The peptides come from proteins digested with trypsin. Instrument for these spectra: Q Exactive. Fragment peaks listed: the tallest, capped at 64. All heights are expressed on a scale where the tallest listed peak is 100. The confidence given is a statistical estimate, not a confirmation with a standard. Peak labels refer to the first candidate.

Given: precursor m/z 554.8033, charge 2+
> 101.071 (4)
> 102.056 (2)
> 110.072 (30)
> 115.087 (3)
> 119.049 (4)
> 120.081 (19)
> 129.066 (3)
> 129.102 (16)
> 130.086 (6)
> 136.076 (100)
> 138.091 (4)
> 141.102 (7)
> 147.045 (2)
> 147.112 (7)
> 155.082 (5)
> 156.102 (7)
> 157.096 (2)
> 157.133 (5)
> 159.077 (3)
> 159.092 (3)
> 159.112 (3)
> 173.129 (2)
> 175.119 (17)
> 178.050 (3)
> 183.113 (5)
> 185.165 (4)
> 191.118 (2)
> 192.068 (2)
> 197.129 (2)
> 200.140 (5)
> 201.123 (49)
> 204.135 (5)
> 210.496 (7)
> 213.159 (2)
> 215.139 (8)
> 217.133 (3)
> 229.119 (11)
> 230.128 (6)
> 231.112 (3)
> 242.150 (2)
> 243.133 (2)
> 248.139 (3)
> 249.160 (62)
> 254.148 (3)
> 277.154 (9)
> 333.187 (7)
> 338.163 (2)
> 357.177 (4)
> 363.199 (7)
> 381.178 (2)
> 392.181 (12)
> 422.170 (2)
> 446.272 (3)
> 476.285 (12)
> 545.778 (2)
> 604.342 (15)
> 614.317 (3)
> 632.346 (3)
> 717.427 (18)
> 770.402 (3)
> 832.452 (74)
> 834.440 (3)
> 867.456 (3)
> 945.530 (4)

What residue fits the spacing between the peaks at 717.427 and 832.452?
Peak-to-peak difference 115.025; matches aspartate (D), residue mass 115.027.

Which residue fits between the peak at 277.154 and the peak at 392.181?
The match is aspartate (D): gap 115.027, residue mass 115.027.

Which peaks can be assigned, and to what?
  175.119 y1 +R
  363.199 y3 +ST
  476.285 y4 +L
  604.342 y5 +Q
  717.427 y6 +L
  832.452 y7 +D
  945.530 y8 +I
  277.154 b2 +YI
  392.181 b3 +D
  230.128 y4-NH3^2
  249.160 a2
  173.129 int. LS-CO
  183.113 int. LS-H2O
  201.123 int. LS
  229.119 int. ID
  242.150 int. LQ
  357.177 int. DLQ
  101.071 Imm-Q
  136.076 Imm-Y

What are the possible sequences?
YIDLQLSTR [confident, 99%]

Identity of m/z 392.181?
The ion observed at m/z 392.181 is b3. It represents the first 3 residues (YID), charge 1+.